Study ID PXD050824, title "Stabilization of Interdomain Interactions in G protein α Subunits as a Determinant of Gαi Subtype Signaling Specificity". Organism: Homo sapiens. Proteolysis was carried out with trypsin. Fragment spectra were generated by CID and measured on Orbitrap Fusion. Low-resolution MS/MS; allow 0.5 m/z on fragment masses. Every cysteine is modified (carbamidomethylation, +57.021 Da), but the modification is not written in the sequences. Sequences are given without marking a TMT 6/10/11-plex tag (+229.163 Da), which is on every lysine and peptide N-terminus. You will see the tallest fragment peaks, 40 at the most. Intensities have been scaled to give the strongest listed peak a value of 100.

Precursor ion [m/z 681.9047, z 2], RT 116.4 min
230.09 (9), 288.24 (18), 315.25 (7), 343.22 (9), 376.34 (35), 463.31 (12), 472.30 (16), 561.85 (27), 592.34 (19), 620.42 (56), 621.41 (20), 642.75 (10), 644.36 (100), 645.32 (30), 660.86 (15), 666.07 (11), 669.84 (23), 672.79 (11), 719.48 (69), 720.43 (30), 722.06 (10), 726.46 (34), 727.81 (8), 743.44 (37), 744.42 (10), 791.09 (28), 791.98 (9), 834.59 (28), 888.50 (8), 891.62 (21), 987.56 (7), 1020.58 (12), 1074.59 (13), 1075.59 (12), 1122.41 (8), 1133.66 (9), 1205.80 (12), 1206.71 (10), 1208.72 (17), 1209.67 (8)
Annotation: 376.34 is y(1) | 620.42 is y(3) | 719.48 is y(4) | 834.59 is y(5) | 891.62 is y(6) | 1020.58 is y(7) | 343.22 is b(1) | 472.30 is b(2) | 644.36 is b(4) | 743.44 is b(5) | 987.56 is b(7) | 315.25 is a(1) | 672.79 is precursor-H2O++ | 621.41 is y(3) isotope | 645.32 is b(4) isotope | 720.43 is y(4) isotope | 744.42 is b(5) isotope
Peptide: LEGDVPFK
P(correct): 99%
Next best: nothing close
Chemical formula: C58[13C]8H105N11[15N]2O17 | Theoretical neutral mass: 1361.7960 Da | Matched intensity: 60% | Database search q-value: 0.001 | Species: Homo sapiens